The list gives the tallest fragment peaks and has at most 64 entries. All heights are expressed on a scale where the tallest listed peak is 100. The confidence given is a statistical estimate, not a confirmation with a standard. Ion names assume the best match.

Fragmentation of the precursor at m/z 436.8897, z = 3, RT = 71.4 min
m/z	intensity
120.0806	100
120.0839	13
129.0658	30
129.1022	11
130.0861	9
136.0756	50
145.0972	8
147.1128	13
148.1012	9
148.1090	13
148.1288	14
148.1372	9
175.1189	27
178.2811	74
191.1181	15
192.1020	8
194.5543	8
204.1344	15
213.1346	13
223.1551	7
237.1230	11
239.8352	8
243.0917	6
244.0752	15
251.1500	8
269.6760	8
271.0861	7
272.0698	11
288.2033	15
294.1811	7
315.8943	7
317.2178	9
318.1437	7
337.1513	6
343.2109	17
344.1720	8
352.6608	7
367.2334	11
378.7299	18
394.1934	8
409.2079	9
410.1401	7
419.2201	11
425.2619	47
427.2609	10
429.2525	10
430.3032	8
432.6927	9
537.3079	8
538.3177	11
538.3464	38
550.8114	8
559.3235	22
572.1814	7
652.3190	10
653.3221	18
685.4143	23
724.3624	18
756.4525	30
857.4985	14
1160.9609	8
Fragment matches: 175.1189 is y1; 288.2033 is y2; 425.2619 is y3; 213.1346 is y3^2; 538.3464 is y4; 269.6760 is y4^2; 685.4143 is y5; 343.2109 is y5^2; 756.4525 is y6; 378.7299 is y6^2; 857.4985 is y7; 429.2525 is y7^2; 271.0861 is b2-18; 272.0698 is b2-17; 223.1551 is int. LH-28; 251.1500 is int. LH; 120.0806 is imm F; 136.0756 is imm Y
ID: QC[+57.0215]YTAFLHLR
Certainty: 99%
Runners-up: n/a
Mods: carbamidomethylation on C2; Chemical formula: C59H89N17O15S; Calculated monoisotopic mass: 1307.6445 Da; Error: +2.1 ppm; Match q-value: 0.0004; Organism: Homo sapiens; Observed mass: 1307.647 Da

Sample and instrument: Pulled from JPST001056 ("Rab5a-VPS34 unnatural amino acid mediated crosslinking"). The sample is from Homo sapiens. Recombinant Rab5a(Q79L, S84BrCO6K)-GTP incubated with VPS34 or complex II; crosslinked product excised from SDS-PAGE gel (~126 kDa), in-gel digested; LC-MS/MS on Orbitrap Fusion Lumos for crosslink identification. Sample details: material: SDS-PAGE gel band of crosslinked product (~126 kDa); treatment: crosslinking with Rab5a(Q79L)-GTP carrying BrCO6K at position 84; crosslinking partner: VPS34 complex II. enzyme=trypsin. The data come from Orbitrap Fusion Lumos.